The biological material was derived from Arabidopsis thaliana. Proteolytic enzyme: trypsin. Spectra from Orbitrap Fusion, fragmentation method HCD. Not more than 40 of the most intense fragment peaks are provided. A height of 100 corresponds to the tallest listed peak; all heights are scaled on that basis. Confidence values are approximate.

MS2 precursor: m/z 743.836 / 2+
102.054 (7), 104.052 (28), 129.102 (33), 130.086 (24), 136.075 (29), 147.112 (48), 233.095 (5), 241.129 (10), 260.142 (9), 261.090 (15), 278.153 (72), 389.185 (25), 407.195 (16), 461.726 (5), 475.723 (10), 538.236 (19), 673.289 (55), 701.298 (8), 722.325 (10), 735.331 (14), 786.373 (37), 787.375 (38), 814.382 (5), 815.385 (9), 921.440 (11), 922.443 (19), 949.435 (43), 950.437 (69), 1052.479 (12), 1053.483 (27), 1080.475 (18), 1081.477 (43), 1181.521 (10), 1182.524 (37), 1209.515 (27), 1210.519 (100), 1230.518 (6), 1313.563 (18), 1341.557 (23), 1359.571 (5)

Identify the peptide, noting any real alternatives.
TREGNDLYMEMK, probability 0.99

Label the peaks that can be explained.
102.05 imm(E)
104.05 imm(M)
129.10 y1-H2O+
130.09 y1-NH3+
136.08 imm(Y)
147.11 y1+
233.10 internal ME-CO
241.13 b2-NH3+
260.14 y2-H2O+
261.09 internal ME
278.15 y2+
389.19 y3-H2O+
407.20 y3+
538.24 y4+
673.29 b6+
701.30 y5+
786.37 b7+
814.38 y6+
921.44 a8+
949.44 b8+
1052.48 a9+
1080.48 b9+
1181.52 a10+
1209.52 b10+

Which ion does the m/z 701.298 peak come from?
m/z 701.298 is identified as y5+, representing the last 5 residues (YMEMK), charge 1+.